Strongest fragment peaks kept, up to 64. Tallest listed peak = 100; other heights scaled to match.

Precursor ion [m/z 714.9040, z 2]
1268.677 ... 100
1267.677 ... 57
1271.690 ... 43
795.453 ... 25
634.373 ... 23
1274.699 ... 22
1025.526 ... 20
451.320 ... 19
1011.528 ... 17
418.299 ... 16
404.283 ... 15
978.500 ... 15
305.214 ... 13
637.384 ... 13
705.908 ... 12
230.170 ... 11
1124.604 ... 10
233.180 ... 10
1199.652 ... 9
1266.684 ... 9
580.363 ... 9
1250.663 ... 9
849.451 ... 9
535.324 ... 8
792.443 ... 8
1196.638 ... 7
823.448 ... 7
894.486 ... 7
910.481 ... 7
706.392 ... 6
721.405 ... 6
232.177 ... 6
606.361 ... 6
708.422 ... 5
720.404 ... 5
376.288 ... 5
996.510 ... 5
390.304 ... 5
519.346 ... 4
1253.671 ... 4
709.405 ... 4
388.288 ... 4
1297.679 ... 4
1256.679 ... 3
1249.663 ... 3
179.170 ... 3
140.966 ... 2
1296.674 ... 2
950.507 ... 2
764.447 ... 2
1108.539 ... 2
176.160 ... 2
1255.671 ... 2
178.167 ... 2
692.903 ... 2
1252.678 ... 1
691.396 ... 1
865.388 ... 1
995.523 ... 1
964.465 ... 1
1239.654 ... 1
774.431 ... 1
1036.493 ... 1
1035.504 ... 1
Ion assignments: y6 at 1025.526; y1 at 451.320; b1 at 404.283; whole tag at 305.214; y2 at 580.363; b5 at 849.451; b2 at 535.324; y4 at 823.448; y5 at 894.486; parent-NH3(2+) at 706.392; b3 at 606.361; b4 at 720.404; a1 at 376.288; y3 at 709.405; y3-H2O at 691.396
Top hit: [+304.2071]-VMANEEK[+304.2071]
Est. probability: 99%
Chemical formula: C49[13C]14H107N11[15N]4O19S
Calculated mass: 1427.7939 Da
Precursor mass error: -0.3 ppm
Share of listed intensity explained: 21%
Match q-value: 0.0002
Protein: Serine/threonine-protein kinase TAO1 (Taok1, Q5F2E8)
Taxon: Mus musculus
Measured neutral mass: 1427.793 Da
Order taken from the database: none

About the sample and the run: The sample was obtained from Mus musculus. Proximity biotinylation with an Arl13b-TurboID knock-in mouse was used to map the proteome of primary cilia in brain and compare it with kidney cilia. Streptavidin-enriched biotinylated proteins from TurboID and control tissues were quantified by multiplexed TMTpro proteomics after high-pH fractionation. Sample details: extract: streptavidin-enriched biotinylated proteins; fraction: fraction 5. Cleaved with trypsin. The technique used to fragment the peptides was HCD.